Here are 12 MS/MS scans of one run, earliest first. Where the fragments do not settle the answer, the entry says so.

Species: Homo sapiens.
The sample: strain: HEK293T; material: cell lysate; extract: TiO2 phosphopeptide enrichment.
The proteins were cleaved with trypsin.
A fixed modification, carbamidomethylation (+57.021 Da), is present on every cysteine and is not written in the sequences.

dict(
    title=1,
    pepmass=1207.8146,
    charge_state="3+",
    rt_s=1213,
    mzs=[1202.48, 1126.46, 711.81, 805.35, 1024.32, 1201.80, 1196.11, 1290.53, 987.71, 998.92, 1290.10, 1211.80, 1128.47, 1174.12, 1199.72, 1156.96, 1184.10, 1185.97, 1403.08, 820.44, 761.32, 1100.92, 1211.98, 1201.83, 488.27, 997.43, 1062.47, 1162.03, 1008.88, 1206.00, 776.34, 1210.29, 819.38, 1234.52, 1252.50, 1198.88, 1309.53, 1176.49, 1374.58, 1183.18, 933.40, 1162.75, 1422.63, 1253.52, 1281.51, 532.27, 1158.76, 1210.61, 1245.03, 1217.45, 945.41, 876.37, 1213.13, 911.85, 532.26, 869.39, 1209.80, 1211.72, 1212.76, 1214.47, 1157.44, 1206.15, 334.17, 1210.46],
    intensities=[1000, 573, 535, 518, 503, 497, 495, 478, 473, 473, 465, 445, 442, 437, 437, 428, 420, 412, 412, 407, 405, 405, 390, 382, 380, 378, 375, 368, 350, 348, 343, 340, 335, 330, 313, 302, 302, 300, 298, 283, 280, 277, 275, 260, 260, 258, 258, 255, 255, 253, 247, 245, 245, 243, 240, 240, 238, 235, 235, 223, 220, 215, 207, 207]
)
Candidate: KEGGGDSSASS[Phospho]PTEEEQEQGEIGACSDEGTAQEGK
Assignment confidence: 0.75
Fragment matches: {"532.27": "y5", "711.81": "y14^2", "776.34": "y15^2", "819.38": "y8", "876.37": "b10", "933.40": "y18^2", "945.41": "b11-H3PO4", "997.43": "y19^2", "1126.46": "y21^2", "1156.96": "b22^2", "1201.80": "parent-H2O^3", "1211.98": "b24-H2O^2", "1234.52": "y12-H2O", "1252.50": "y12", "1281.51": "y24-NH3^2", "1309.53": "y13", "1422.63": "y14"}

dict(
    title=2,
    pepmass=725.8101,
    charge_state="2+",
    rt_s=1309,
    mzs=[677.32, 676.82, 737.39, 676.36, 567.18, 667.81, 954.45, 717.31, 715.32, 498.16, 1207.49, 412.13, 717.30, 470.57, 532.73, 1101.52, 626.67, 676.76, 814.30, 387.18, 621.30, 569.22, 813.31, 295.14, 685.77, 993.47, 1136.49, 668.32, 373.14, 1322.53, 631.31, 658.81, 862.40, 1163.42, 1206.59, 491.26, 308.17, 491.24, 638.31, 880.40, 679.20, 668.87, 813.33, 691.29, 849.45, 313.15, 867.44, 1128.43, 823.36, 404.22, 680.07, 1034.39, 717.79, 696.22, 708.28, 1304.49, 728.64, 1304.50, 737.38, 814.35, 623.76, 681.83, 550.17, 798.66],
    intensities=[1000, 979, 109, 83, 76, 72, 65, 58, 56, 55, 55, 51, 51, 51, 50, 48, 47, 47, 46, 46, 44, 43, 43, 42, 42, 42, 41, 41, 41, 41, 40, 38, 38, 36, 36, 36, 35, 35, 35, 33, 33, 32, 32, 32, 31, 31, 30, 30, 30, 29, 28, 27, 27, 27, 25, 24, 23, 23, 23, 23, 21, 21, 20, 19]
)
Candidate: KDS[Phospho]SSEVFSDAAK
Assignment confidence: 0.50
Close rivals: KDSS[Phospho]SEVFSDAAK, 0.35; KDSSS[Phospho]EVFSDAAK, 0.10
From protein: Rho GTPase-activating protein 21 (ARHGAP21, Q5T5U3)
Taxon: Homo sapiens
Fragment matches for the leading candidate: {"313.15": "b3-H3PO4", "387.18": "y4-NH3", "404.22": "y4", "491.24": "y5", "498.16": "b4", "532.73": "b10-H3PO4^2", "567.18": "b5-H2O", "638.31": "y6", "676.82": "parent-H3PO4^2", "677.32": "parent-H3PO4^2 isotope", "696.22": "b6-H2O", "715.32": "b7-H3PO4", "717.30": "parent-NH3^2", "737.38": "y7", "813.31": "b7", "862.40": "b8-H3PO4", "1207.49": "y11", "1304.50": "b12", "1322.53": "y12"}

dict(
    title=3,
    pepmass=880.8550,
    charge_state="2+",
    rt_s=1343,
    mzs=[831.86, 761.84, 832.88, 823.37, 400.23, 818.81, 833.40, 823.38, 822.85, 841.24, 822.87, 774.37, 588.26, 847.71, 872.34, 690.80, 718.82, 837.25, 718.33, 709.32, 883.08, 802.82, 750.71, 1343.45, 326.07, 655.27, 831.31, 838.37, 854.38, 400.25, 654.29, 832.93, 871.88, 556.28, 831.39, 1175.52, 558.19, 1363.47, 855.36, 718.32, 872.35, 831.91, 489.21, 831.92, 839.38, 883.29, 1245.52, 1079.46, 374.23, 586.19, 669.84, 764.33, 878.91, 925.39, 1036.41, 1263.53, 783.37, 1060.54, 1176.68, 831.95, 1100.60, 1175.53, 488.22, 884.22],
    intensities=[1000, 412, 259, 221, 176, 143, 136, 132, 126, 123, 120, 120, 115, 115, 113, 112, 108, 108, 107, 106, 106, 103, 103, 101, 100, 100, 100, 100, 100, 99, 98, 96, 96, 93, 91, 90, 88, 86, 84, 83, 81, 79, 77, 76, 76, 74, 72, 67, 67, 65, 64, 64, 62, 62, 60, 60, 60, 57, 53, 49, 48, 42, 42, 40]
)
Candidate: S[Phospho]ASPYPSHSLSS[Phospho]PQR
Assignment confidence: 0.50
Close rivals: SAS[Phospho]PYPSHSLSS[Phospho]PQR, 0.15; S[Phospho]ASPYPSHSLS[Phospho]SPQR, 0.10
Fragment matches for the leading candidate: {"326.07": "b3", "400.23": "y3", "488.22": "b5-H3PO4", "556.28": "y5-H3PO4", "558.19": "a5", "586.19": "b5", "588.26": "y10^2", "709.32": "y12-H2O^2", "718.32": "y12^2", "718.82": "y12^2 isotope", "761.84": "y13^2", "831.86": "parent-H3PO4^2", "854.38": "y7", "872.34": "parent-NH3^2", "1175.52": "y10", "1343.45": "b12-H2O"}

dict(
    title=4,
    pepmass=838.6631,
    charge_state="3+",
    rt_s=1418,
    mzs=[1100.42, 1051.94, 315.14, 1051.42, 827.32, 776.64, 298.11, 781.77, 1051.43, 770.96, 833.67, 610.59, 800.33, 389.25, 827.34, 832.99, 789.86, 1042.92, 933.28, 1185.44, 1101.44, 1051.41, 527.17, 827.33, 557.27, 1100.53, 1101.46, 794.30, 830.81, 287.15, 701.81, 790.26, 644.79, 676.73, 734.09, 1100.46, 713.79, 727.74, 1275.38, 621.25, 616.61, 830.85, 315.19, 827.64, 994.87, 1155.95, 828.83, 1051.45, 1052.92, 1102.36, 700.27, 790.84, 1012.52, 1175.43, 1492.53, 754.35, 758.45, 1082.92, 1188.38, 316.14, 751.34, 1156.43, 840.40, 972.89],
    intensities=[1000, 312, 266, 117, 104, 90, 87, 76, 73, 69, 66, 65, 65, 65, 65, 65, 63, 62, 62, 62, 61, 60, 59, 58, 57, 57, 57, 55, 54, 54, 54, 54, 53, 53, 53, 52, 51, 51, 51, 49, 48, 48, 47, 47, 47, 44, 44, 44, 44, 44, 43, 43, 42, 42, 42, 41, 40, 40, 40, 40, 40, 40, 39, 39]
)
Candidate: WQPDTEEEY[Phospho]EDSS[Phospho]GNVVNKK
Assignment confidence: 0.25
Close rivals: WQPDTEEEY[Phospho]EDS[Phospho]SGNVVNKK, 0.25; WQPDTEEEYEDS[Phospho]S[Phospho]GNVVNKK, 0.05
Fragment matches for the leading candidate: {"287.15": "a2", "298.11": "b2-NH3", "315.14": "b2", "389.25": "y3", "758.45": "y7", "776.64": "y19^3", "832.99": "parent-NH3^3", "1051.43": "y18-H3PO4^2", "1100.42": "y18^2", "1155.95": "y19-NH3^2", "1175.43": "b19-H2O^2"}

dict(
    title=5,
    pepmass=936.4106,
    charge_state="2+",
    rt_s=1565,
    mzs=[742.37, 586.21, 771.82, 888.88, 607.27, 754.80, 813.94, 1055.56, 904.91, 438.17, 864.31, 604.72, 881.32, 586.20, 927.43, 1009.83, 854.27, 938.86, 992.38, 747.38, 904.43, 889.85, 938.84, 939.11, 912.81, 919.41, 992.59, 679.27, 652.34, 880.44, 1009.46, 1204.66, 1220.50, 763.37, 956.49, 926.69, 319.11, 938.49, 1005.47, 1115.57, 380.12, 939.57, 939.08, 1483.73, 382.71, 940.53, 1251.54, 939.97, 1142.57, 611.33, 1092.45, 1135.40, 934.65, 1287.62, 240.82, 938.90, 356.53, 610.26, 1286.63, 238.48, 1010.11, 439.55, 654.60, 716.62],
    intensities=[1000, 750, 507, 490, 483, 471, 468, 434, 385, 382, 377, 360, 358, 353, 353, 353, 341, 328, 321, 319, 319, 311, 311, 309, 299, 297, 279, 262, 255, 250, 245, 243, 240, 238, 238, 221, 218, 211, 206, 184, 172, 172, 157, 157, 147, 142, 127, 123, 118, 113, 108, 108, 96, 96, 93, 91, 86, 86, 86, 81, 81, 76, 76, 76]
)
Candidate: [Acetyl]-SY[Phospho]GRPPPDVEGM[Oxidation]TSLK
Assignment confidence: 0.60
Fragment matches: {"586.20": "b4", "652.34": "y6", "754.80": "b13-NH3^2", "763.37": "y7-H2O", "880.44": "y8", "992.38": "b8", "1220.50": "b10", "1286.63": "y12"}

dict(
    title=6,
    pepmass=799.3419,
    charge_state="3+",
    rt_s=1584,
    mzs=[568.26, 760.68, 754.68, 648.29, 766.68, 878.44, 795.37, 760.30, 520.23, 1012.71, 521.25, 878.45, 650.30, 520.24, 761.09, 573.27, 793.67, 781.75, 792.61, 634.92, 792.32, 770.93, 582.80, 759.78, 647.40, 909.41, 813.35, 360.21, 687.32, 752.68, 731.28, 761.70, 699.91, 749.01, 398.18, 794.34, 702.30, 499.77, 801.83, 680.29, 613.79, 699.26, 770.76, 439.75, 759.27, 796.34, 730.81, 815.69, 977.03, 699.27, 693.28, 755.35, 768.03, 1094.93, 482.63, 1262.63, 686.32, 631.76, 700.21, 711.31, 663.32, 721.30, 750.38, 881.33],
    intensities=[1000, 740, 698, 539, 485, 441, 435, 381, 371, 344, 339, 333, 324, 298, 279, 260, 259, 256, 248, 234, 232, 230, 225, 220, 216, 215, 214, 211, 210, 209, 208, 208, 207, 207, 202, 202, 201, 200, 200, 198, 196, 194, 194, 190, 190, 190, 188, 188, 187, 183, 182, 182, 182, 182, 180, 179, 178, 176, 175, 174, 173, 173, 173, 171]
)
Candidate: ELEQHIQTS[Phospho]DPENFQSEER
Assignment confidence: 0.60
Close rivals: ELEQHIQT[Phospho]SDPENFQSEER, 0.30
From protein: Ubiquitin carboxyl-terminal hydrolase 47 (USP47, Q96K76)
Taxon: Homo sapiens
Fragment matches for the leading candidate: {"398.18": "y6^2", "520.24": "y4", "568.26": "y9^2", "648.29": "y5", "750.38": "b6", "759.78": "y12^2", "766.68": "parent-H3PO4^3", "792.32": "b13-H2O^2", "793.67": "parent-NH3^3", "795.37": "y6", "878.44": "b7", "909.41": "y7"}

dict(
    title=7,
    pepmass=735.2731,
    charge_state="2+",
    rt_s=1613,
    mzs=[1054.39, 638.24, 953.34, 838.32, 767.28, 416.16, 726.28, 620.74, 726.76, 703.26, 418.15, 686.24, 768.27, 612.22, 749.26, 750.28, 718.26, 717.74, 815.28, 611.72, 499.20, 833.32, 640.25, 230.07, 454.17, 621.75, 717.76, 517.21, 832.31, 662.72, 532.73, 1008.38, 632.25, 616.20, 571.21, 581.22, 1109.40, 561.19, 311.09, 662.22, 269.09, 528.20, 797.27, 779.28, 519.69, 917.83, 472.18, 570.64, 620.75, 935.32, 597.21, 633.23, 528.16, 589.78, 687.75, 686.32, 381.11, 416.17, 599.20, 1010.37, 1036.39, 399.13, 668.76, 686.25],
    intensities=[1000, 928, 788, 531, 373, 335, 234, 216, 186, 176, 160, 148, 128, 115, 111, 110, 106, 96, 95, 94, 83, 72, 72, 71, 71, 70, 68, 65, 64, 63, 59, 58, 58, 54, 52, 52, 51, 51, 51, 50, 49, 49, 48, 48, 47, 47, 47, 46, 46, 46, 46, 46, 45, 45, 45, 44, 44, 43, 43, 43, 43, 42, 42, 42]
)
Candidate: DNWTDAEGYY[Phospho]R
Assignment confidence: 0.80
Close rivals: DNWTDAEGY[Phospho]YR, 0.15
From protein: Serine/threonine-protein kinase PRP4 homolog (PRP4K, Q13523)
Taxon: Homo sapiens
Fragment matches for the leading candidate: {"230.07": "b2", "399.13": "b3-NH3", "416.16": "b3", "418.15": "y2", "499.20": "b4-H2O", "517.21": "b4", "581.22": "y3", "611.72": "y9-H2O^2", "612.22": "y9-NH3^2", "620.74": "y9^2", "638.24": "y4", "668.76": "y10-H2O^2", "686.24": "b6-NH3", "703.26": "b6", "726.28": "parent-H2O^2", "726.76": "parent-NH3^2", "749.26": "y5-H2O", "767.28": "y5", "815.28": "b7-NH3", "832.31": "b7", "838.32": "y6", "935.32": "y7-H2O", "953.34": "y7", "1036.39": "y8-H2O", "1054.39": "y8"}

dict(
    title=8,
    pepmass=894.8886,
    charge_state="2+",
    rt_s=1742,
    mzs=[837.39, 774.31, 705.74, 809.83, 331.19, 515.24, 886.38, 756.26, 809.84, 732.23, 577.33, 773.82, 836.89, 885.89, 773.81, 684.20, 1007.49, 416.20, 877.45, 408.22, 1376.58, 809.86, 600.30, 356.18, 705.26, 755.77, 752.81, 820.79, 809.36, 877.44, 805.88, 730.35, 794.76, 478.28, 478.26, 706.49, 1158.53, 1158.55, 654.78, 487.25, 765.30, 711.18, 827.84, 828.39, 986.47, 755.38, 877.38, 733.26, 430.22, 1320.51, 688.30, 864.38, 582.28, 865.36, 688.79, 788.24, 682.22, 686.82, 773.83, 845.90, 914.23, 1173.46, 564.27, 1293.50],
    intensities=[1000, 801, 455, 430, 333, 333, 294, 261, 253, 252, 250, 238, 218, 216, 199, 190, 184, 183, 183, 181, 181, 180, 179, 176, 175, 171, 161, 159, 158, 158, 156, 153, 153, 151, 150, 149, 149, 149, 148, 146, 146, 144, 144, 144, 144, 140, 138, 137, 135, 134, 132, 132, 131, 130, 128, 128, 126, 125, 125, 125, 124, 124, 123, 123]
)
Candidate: GNIETT[Phospho]SEDGQVFSPK
Assignment confidence: 0.45
Close rivals: GNIETTS[Phospho]EDGQVFSPK, 0.45; GNIET[Phospho]TSEDGQVFSPK, 0.10
From protein: Zinc finger CCCH domain-containing protein 13 (ZC3H13, Q5T200)
Taxon: Homo sapiens
Fragment matches for the leading candidate: {"331.19": "y3", "430.22": "y8-H2O^2", "478.26": "y4", "487.25": "a5", "515.24": "b5", "577.33": "y5", "688.30": "y12^2", "752.81": "y13^2", "809.36": "y14^2", "809.86": "y14^2 isotope", "845.90": "parent-H3PO4^2", "877.44": "y8", "885.89": "parent-H2O^2", "886.38": "parent-NH3^2", "1293.50": "b12-H2O"}

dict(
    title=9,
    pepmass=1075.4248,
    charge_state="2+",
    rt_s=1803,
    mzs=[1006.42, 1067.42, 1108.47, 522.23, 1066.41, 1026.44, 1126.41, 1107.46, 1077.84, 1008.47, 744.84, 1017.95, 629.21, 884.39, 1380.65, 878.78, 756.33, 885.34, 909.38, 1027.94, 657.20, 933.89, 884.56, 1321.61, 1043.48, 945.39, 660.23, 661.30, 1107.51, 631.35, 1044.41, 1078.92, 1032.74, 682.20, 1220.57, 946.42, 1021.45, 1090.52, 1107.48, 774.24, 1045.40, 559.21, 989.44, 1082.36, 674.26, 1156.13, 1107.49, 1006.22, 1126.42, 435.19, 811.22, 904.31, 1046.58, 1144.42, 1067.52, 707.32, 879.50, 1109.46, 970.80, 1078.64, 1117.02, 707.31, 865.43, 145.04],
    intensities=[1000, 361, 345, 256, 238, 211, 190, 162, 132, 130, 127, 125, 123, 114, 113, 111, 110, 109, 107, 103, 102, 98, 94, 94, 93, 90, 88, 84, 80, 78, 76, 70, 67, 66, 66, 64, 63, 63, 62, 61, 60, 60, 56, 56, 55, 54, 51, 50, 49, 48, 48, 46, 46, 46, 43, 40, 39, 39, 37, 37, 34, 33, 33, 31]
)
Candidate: S[Phospho]SECLDGTLTPSDGQSMER
Assignment confidence: 0.75
Close rivals: SS[Phospho]ECLDGTLTPSDGQSMER, 0.10
From protein: Vacuolar fusion protein MON1 homolog A (MON1A, Q86VX9)
Taxon: Homo sapiens
Fragment matches for the leading candidate: {"522.23": "y4", "559.21": "b5-H3PO4", "657.20": "b5", "661.30": "y12^2", "707.32": "y6", "811.22": "b7-H2O", "909.38": "y8", "945.39": "b9-H3PO4", "1006.42": "y9", "1026.44": "parent-H3PO4^2", "1066.41": "parent-H2O^2", "1107.48": "y10", "1126.41": "b10-H2O", "1144.42": "b10", "1220.57": "y11", "1321.61": "y12"}

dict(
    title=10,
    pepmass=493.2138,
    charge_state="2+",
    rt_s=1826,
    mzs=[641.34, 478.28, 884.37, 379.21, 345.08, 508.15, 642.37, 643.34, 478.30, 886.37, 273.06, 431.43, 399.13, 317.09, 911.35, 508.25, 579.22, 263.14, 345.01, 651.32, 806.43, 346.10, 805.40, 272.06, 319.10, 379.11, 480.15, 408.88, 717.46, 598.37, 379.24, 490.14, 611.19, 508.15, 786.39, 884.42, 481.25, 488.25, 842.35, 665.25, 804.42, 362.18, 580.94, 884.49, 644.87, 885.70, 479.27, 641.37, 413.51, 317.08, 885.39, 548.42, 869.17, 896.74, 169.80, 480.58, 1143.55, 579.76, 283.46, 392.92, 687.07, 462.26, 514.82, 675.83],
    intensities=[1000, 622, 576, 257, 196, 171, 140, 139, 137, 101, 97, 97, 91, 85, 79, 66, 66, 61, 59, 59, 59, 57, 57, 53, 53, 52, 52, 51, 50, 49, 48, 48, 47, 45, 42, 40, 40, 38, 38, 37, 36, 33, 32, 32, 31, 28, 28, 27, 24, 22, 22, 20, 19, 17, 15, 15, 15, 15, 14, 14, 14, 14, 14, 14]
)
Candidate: TY[Phospho]YVFGR
Assignment confidence: 0.99
Error: +2.4 ppm
Backbone bonds with an ion: 4 of 6
From protein: Kinesin-like protein KIF14 (KIF14, Q15058)
Taxon: Homo sapiens
Fragment matches: {"317.09": "a2", "345.08": "b2", "362.18": "y3-NH3", "379.21": "y3", "478.28": "y4", "480.15": "a3", "508.15": "b3", "641.34": "y5", "884.37": "y6"}

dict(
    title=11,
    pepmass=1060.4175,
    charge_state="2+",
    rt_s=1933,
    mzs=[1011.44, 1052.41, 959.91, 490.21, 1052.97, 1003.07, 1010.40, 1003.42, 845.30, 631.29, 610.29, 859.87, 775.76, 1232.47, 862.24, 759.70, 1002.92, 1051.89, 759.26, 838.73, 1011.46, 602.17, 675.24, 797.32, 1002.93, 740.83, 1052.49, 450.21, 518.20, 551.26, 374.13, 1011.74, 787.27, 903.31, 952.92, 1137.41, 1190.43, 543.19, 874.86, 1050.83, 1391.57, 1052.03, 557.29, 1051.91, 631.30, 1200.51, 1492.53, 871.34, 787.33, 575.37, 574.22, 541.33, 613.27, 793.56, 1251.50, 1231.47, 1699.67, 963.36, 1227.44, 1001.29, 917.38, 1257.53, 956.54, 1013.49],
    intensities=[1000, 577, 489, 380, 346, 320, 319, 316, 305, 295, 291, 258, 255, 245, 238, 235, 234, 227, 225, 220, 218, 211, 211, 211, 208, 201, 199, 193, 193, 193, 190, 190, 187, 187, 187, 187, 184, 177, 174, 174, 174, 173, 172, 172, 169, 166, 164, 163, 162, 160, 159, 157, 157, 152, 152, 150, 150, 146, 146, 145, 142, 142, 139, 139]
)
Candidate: DSGNWDTSGSELS[Phospho]EGELEK
Assignment confidence: 0.90
Error: -2.9 ppm
Backbone bonds with an ion: 6 of 18
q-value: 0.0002
From protein: Pre-mRNA-processing factor 40 homolog A (PRPF40A, O75400)
Taxon: Homo sapiens
Fragment matches: {"374.13": "b4", "543.19": "b5-NH3", "557.29": "y5-H2O", "675.24": "b6", "759.26": "b7-NH3", "845.30": "b8-H2O", "871.34": "y7", "903.31": "b9-NH3", "1002.92": "y18^2", "1003.42": "y18^2 isotope", "1011.44": "parent-H3PO4^2", "1051.91": "parent-NH3^2", "1200.51": "y10", "1231.47": "b12-H2O", "1232.47": "b12-NH3", "1257.53": "y11"}

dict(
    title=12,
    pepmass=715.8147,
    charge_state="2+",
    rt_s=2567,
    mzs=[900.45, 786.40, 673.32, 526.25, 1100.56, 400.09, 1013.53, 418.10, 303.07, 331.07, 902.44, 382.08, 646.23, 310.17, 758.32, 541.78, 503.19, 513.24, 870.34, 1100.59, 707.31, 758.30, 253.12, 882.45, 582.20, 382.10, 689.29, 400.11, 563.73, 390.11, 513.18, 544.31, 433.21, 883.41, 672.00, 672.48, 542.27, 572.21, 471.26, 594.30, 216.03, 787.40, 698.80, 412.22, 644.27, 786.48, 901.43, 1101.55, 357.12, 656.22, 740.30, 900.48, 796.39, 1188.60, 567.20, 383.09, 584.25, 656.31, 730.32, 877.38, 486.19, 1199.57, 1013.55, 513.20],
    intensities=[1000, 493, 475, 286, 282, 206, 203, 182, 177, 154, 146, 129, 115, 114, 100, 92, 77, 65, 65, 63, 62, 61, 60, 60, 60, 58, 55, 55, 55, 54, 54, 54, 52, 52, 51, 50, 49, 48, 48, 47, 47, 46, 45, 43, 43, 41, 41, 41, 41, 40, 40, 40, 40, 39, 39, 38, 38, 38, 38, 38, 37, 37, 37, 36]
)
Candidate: Y[Phospho]SSLNLFDTYK
Assignment confidence: 0.99
Error: -1.3 ppm
Backbone bonds with an ion: 8 of 10
From protein: Protein PRRC2A (PRRC2A, P48634)
Taxon: Homo sapiens
Fragment matches: {"303.07": "a2", "310.17": "y2", "331.07": "b2", "390.11": "a3", "400.09": "b3-H2O", "418.10": "b3", "513.18": "b4-H2O", "526.25": "y4", "541.78": "y9-H2O^2", "542.27": "y9-NH3^2", "594.30": "y10^2", "673.32": "y5", "707.31": "parent-NH3^2", "730.32": "a6", "740.30": "b6-H2O", "758.32": "b6", "786.40": "y6", "882.45": "y7-H2O", "883.41": "y7-NH3", "900.45": "y7", "1013.53": "y8", "1100.56": "y9"}